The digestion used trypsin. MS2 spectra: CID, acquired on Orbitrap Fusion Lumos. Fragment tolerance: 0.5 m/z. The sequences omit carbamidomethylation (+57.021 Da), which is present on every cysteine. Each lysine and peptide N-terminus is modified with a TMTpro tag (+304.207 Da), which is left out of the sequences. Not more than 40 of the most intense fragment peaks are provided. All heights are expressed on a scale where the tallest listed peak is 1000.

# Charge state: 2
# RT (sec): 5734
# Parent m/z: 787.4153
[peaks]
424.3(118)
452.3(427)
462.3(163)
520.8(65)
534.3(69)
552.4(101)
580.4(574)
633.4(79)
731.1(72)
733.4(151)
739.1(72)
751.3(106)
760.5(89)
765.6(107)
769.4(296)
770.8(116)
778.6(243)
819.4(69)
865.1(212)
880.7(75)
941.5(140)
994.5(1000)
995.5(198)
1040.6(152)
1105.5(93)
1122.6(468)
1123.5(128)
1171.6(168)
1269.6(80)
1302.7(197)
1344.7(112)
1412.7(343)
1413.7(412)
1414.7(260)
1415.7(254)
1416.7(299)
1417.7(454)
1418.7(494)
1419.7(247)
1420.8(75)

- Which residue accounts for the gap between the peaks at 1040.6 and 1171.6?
  Measured gap 131.0 versus residue mass 131.0: a match to methionine (M).

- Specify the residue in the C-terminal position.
  It is arginine (R).

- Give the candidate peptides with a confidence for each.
  FQPTYVMMPR (99%)

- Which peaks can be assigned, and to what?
  424.3 is a1 | 452.3 is b1 | 534.3 is y4 | 552.4 is a2 | 580.4 is b2 | 633.4 is y5 | 760.5 is b4-H2O | 941.5 is b5 | 994.5 is y8 | 995.5 is y8 13C | 1040.6 is b6 | 1105.5 is y9-NH3 | 1122.6 is y9 | 1123.5 is y9 13C | 1171.6 is b7 | 1302.7 is b8

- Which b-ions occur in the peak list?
  b1, b2, b5, b6, b7 and b8.

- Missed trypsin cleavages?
  Missed cleavages: none.

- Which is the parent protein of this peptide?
  Plasma protease C1 inhibitor (Serping1, Q6P734), residues 395 to 404.